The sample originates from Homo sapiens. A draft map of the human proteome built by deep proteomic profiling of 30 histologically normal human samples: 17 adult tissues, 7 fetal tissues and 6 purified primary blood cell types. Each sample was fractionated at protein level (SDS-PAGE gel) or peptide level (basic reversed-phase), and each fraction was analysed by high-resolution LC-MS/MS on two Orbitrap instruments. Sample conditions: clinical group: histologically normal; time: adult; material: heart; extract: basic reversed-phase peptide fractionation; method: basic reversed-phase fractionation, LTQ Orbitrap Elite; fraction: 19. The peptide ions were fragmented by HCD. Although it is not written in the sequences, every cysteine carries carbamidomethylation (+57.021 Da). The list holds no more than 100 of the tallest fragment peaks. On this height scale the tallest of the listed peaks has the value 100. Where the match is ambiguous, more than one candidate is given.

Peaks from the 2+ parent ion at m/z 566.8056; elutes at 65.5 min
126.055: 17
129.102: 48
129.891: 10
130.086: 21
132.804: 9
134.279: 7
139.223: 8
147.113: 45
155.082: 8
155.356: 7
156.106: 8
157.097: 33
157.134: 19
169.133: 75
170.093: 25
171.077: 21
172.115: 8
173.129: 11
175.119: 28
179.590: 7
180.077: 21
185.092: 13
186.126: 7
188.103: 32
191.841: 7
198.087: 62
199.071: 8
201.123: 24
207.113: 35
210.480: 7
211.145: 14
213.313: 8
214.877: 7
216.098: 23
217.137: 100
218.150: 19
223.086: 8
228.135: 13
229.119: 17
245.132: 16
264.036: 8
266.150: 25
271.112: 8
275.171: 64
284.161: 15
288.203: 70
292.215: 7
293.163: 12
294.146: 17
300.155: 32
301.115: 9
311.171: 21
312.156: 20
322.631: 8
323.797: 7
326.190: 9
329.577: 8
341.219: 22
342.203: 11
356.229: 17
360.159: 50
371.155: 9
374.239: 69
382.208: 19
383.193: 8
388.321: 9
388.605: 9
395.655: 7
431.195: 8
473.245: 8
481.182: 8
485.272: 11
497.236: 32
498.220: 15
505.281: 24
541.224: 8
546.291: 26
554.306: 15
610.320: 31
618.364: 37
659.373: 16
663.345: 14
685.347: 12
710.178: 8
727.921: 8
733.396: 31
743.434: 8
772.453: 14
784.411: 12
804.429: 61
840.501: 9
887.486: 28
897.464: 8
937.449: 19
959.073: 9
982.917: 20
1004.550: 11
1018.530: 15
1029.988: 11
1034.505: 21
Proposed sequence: QSIADLMVGAK (confidence 99%)
Modified residues: none
Molecular formula: C48H85N13O16S
Theoretical neutral mass: 1131.5958 Da
Matched intensity: 43%
Organism: Homo sapiens
Neutral mass: 1131.597 Da
Residues the ladder does not order: none
Ion assignments:
| m/z | ion |
|---|---|
| 147.113 | y(1) |
| 218.150 | y(2) |
| 275.171 | y(3) |
| 374.239 | y(4) |
| 505.281 | y(5) |
| 618.364 | y(6) |
| 733.396 | y(7) |
| 804.429 | y(8) |
| 1004.550 | y(10) |
| 216.098 | b(2) |
| 129.102 | y(1)-H2O |
| 130.086 | y(1)-NH3 |
| 201.123 | y(2)-NH3 |
| 356.229 | y(4)-H2O |
| 198.087 | b(2)-H2O |
| 199.071 | b(2)-NH3 |
| 311.171 | b(3)-H2O |
| 312.156 | b(3)-NH3 |
| 382.208 | b(4)-H2O |
| 383.193 | b(4)-NH3 |
| 497.236 | b(5)-H2O |
| 498.220 | b(5)-NH3 |
| 610.320 | b(6)-H2O |
| 188.103 | a(2) |
| 228.135 | int(VGA) |
| 300.155 | int(IAD) |
| 360.159 | int(DLM) |
| 431.195 | int(ADLM) |